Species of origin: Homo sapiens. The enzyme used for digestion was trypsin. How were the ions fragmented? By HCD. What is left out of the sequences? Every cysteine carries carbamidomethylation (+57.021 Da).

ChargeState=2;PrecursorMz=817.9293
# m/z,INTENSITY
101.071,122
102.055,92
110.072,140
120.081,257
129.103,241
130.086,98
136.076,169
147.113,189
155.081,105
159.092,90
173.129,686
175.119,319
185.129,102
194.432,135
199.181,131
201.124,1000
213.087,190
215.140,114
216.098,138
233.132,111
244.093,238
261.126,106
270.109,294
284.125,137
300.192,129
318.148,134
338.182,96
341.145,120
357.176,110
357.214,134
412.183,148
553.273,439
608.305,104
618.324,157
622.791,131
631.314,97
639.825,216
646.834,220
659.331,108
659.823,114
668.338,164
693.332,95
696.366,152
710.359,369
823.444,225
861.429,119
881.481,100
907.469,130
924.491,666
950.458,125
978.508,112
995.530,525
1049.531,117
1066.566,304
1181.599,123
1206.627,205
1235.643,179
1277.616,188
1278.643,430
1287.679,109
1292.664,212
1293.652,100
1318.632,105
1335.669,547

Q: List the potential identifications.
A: SLVGPDAATIR[Deamidated]SQYR (prob. 99%)

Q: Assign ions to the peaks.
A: 201.124 [b(2)]; 173.129 [a(2)]; 924.491 [y(7)]; 1335.669 [y(12)]; 995.530 [y(8)]; 553.273 [y(4)]; 1278.643 [y(11)]; 710.359 [y(5)]; 175.119 [y(1)]; 1066.566 [y(9)]; 270.109 [internal GPD]; 823.444 [y(6)]; 639.825 [y(11)^2+]; 213.087 [internal PD]; 136.076 [Y immonium]; 668.338 [y(12)^2+]; 216.098 [internal SQ]; 284.125 [internal PDA]; 357.214 [b(4)]; 907.469 [y(7)-NH3]; 300.192 [b(3)]; 1181.599 [y(10)]; 101.071 [Q immonium]; 341.145 [internal GPDA]; 1049.531 [y(9)-NH3]; 215.140 [internal TI]; 659.823 [y(12)-NH3^2+]; 978.508 [y(8)-NH3]; 659.331 [y(12)-H2O^2+]; 155.081 [internal GP]; 1318.632 [y(12)-NH3]; 631.314 [y(11)-NH3^2+]; 338.182 [y(2)]; 693.332 [y(5)-NH3]

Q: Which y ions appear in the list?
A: y1, y2, y4, y5, y6, y7, y8, y9, y10, y11 and y12.

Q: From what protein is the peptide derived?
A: Envoplakin (EVPL, Q92817), residues 198 to 212.